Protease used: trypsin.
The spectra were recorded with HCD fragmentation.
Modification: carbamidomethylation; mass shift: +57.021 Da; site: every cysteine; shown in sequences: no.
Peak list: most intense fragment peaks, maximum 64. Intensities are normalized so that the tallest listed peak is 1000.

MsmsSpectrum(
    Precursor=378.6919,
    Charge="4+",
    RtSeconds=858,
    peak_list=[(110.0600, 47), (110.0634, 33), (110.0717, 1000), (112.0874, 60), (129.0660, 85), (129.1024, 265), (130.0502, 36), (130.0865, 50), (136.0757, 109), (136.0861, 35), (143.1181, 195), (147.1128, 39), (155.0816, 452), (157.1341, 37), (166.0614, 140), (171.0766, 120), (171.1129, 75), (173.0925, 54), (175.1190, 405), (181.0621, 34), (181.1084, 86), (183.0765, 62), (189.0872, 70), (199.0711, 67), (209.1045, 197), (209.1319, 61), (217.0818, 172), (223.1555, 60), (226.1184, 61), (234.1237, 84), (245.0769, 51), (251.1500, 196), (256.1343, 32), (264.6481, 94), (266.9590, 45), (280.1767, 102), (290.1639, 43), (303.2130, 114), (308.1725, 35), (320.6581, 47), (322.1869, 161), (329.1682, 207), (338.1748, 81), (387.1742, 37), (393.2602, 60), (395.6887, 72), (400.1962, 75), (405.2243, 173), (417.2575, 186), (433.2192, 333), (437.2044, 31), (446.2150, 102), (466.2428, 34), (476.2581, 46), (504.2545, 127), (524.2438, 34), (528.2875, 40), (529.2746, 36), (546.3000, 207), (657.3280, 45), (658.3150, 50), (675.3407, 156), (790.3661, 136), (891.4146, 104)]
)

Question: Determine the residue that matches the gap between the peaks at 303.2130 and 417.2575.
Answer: Observed difference: 114.0445. Matching residue: asparagine (N). Residue mass: 114.0429.

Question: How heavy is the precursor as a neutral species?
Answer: Neutral mass: 1510.738 Da; formula: (m/z − 1.00728) × 4.

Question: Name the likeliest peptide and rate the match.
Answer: EALHAVTDEENKR (confidence 99%)

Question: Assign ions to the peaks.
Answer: {"H immonium": 110.0717, "R-NH3 immonium": 112.0874, "internal-AV-CO": 143.1181, "internal-AV": 171.1129, "a2": 173.0925, "y1": 175.1190, "internal-HA-CO": 181.1084, "b2-H2O": 183.0765, "internal-TD-CO": 189.0872, "internal-TD-H2O": 199.0711, "internal-HA": 209.1045, "y3²⁺": 209.1319, "internal-TD": 217.0818, "internal-LH-CO": 223.1555, "b4²⁺": 226.1184, "internal-DE": 245.0769, "internal-LH": 251.1500, "y4-H2O²⁺": 264.6481, "y2": 303.2130, "internal-HAV": 308.1725, "internal-ALH": 322.1869, "y5-H2O²⁺": 329.1682, "y5²⁺": 338.1748, "y6-NH3²⁺": 387.1742, "y6²⁺": 395.6887, "y10³⁺": 400.1962, "y3": 417.2575, "b4-H2O": 433.2192, "y7-H2O²⁺": 437.2044, "y7²⁺": 446.2150, "b5-H2O": 504.2545, "y4-H2O": 528.2875, "y4-NH3": 529.2746, "y4": 546.3000, "y5-H2O": 657.3280, "y5-NH3": 658.3150, "y5": 675.3407, "y6": 790.3661, "y7": 891.4146}

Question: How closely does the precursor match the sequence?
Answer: The theoretical m/z is 378.6917, which gives an error of +0.6 ppm.

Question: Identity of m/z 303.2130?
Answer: That peak, m/z 303.2130, is y2: the last 2 residues (KR), charge 1+.

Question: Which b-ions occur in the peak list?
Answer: b4.

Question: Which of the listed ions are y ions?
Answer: y1, y2, y3, y4, y5, y6, y7 and y10.